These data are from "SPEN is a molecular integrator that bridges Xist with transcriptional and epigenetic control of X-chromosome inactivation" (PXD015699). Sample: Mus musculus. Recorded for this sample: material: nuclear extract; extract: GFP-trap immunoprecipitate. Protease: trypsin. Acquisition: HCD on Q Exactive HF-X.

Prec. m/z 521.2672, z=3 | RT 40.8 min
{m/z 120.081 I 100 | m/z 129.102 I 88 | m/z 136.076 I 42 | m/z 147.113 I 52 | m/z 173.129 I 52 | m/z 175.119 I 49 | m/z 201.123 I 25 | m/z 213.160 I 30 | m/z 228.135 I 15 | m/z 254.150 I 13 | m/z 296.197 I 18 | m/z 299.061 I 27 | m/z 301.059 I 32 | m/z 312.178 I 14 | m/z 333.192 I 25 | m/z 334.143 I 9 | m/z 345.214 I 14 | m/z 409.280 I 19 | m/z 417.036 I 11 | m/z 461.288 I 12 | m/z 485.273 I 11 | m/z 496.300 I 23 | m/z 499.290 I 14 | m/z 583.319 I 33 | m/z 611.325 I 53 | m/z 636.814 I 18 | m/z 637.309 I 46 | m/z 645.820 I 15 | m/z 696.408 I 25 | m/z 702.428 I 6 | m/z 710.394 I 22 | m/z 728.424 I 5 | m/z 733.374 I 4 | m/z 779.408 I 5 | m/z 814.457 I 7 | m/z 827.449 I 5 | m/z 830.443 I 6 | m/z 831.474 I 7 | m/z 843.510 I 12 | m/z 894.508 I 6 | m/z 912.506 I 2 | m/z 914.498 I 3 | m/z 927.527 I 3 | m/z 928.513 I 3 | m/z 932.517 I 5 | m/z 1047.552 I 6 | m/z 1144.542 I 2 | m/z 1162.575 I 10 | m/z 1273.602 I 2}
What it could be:
1. ATVQDDTEQLKWK [99%]
Modified residues: none | Theoretical neutral mass: 1560.7784 Da | Precursor error: +0.9 ppm | Matched intensity: 32% | Bond coverage: 9 of 12 | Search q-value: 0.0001 | Protein: Activity-dependent neuroprotector homeobox protein (Adnp, Q9Z103) | Observed mass: 1560.780 Da | Order not fixed by the main ion series: A1-V3, Q9-L10
Assignments: 129.102 is y1-H2O | 147.113 is y1 | 254.150 is b3-H2O | 333.192 is y2 | 461.288 is y3 | 499.290 is int EQLK | 636.814 is y10-H2O(2+) | 637.309 is y10-NH3(2+) | 645.820 is y10(2+) | 702.428 is y5 | 831.474 is y6 | 932.517 is y7 | 1047.552 is y8 | 1162.575 is y9 | 1273.602 is y10-NH3